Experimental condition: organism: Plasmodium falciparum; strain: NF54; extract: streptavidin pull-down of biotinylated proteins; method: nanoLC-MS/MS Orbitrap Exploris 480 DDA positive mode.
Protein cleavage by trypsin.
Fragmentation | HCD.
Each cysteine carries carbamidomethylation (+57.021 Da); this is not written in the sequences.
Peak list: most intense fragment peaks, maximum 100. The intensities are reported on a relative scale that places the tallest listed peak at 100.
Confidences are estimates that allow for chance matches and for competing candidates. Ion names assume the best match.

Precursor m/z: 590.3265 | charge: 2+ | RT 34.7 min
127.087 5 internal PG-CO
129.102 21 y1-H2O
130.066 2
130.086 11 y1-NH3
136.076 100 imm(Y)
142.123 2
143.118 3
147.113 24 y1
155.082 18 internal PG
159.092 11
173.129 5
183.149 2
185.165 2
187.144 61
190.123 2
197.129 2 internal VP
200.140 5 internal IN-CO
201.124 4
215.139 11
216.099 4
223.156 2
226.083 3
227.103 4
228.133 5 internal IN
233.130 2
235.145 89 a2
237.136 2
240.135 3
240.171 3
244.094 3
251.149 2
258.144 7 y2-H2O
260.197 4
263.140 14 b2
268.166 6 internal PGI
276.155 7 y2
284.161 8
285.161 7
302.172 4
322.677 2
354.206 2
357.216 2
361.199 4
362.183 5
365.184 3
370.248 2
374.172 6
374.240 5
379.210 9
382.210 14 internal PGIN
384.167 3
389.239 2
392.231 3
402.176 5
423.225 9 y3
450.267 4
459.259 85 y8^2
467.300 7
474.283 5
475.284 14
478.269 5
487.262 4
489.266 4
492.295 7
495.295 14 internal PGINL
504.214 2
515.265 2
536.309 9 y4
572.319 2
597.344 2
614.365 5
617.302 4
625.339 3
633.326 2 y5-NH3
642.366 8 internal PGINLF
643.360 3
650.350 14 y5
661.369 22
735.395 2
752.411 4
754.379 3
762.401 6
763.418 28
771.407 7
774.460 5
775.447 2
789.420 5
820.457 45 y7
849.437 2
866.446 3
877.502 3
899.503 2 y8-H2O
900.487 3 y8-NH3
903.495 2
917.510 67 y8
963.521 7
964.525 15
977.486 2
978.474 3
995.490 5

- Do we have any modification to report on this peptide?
  Negative.

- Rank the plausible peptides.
  YVPGINLFEK
Match confidence: very strong
Probably mixed in: QLHLPYNEIWTNIK/3 at m/z 590.32, with 260.197 y2; 374.240 y3; 379.210 b3; 492.295 b4; 661.369 y5; 752.411 b6; 903.495 y7; 995.490 b8